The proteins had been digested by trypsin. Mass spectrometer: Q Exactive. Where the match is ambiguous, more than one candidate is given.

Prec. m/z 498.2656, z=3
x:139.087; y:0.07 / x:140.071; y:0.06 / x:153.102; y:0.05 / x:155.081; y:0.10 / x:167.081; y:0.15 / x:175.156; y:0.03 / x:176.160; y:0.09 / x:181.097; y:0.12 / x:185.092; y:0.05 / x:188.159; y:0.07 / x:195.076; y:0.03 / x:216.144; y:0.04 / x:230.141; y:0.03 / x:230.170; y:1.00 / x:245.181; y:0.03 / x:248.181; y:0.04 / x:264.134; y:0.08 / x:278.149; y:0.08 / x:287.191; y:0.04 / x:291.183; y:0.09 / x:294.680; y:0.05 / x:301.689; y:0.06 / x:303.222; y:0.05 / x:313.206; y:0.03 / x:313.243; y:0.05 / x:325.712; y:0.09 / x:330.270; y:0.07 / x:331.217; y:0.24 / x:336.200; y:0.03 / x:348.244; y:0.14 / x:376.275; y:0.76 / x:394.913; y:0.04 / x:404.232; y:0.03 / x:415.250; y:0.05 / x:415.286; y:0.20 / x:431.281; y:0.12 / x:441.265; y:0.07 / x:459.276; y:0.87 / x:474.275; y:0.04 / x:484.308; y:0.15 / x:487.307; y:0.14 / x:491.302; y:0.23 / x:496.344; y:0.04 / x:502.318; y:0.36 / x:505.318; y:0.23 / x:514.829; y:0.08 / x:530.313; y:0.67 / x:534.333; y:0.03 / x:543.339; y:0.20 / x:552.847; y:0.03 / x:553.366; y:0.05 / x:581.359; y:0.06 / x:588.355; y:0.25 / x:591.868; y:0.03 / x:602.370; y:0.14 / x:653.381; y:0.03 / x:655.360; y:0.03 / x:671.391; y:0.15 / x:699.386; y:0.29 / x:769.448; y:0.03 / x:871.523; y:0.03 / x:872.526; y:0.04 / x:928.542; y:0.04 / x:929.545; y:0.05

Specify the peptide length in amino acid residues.
The peptide is 9 residues long.

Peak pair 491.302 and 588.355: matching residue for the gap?
The interval measures 97.053 and matches proline (P), residue mass 97.053.

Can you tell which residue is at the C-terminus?
That is lysine (K).

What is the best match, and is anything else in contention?
#1 (+229.16)-TQAPPT(+79.97)PDK(+229.16), very high

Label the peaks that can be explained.
376.275 y1
491.302 y2
588.355 y3
294.680 y3++
331.217 b1
459.276 b2
530.313 b3
474.275 y2-NH3
671.391 y4-H3PO4
336.200 y4-H3PO4++
441.265 b2-H2O
303.222 a1
431.281 a2
502.318 a3
230.170 whole tag

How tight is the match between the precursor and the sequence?
The m/z should be 498.2653 in theory, so the error is +0.6 ppm.

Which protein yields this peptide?
Solute carrier family 12 member 7 (SLC12A7, Q9Y666), residues 968 to 976.